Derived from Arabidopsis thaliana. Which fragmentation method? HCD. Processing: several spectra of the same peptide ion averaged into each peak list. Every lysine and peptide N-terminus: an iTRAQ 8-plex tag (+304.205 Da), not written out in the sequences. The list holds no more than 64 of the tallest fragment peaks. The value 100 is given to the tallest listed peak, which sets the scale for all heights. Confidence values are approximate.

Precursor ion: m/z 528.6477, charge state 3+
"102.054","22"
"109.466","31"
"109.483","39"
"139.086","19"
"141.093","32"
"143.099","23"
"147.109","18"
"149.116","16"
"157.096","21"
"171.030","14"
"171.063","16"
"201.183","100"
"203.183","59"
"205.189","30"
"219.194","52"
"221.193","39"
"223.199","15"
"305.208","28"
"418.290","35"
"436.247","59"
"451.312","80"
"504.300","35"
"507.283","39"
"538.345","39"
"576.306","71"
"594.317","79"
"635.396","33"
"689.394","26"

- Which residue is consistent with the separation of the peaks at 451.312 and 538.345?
  The step is 87.033; serine (S) has residue mass 87.032 and matches it.

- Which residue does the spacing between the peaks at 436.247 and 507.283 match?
  The residue mass of alanine (A) is 71.037, which matches the gap of 71.036.

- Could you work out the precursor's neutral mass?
  Applying (m/z − 1.00728) × 3 yields 1582.921 Da.

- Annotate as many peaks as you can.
  451.312,y1 +K
538.345,y2 +S
635.396,y3 +P
436.247,b1 +M
507.283,b2 +A
594.317,b3 +S
576.306,b3-H2O
689.394,b4-H2O
102.054,imm E
305.208,cleaved tag

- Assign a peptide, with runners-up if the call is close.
  MASILEPSK
How sure: 99%
Competing matches: nothing close

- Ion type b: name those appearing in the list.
  b1, b2 and b3.

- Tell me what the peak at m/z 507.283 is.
  At m/z 507.283: b2, corresponding to the first 2 residues (MA), charge 1+.

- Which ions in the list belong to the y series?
  y1, y2 and y3.